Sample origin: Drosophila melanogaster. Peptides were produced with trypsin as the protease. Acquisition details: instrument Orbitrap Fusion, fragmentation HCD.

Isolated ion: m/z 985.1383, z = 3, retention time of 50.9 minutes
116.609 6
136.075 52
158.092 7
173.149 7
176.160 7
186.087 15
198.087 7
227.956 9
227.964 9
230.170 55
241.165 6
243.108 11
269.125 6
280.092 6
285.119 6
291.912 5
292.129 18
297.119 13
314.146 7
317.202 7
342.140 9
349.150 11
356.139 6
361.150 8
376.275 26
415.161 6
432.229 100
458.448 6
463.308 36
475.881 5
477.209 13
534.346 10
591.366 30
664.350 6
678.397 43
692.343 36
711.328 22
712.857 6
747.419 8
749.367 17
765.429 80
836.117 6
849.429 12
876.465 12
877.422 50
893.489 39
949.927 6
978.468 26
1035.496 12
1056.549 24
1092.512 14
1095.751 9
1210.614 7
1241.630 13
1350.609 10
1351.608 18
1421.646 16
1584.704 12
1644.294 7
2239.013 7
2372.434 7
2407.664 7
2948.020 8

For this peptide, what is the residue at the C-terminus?
Lysine, i.e. K.

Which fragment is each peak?
imm(Y) = 136.075, int GQ-CO = 158.092, int GQ = 186.087, tag ion = 230.170, int QN = 243.108, int YQ = 292.129, int QNA = 314.146, b1 = 317.202, int YGQ = 349.150, y1 = 376.275, b2 = 432.229, y2 = 463.308, int NAYQ = 477.209, y3 = 534.346, y4 = 591.366, a4 = 664.350, y5 = 678.397, b4 = 692.343, y6-H2O = 747.419, b5 = 749.367, y6 = 765.429, a6 = 849.429, y7-NH3 = 876.465, b6 = 877.422, y7 = 893.489, b7 = 978.468, b8 = 1035.496, y8 = 1056.549, b9 = 1092.512, y10 = 1241.630, b12 = 1350.609, b13 = 1421.646, b14 = 1584.704

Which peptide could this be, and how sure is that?
  [TMT6plex]-SDPYGQTGGSGNAYQNAYQSSGASK[TMT6plex]: secure, 99%

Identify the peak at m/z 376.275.
The peak at m/z 376.275 is assigned to y1, which represents the last residue (K), charge 1+.

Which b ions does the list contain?
b1, b2, b4, b5, b6, b7, b8, b9, b12, b13 and b14.

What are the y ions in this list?
y1, y2, y3, y4, y5, y6, y7, y8 and y10.

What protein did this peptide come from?
Protein lingerer (lig, Q86S05), residues 694 to 718.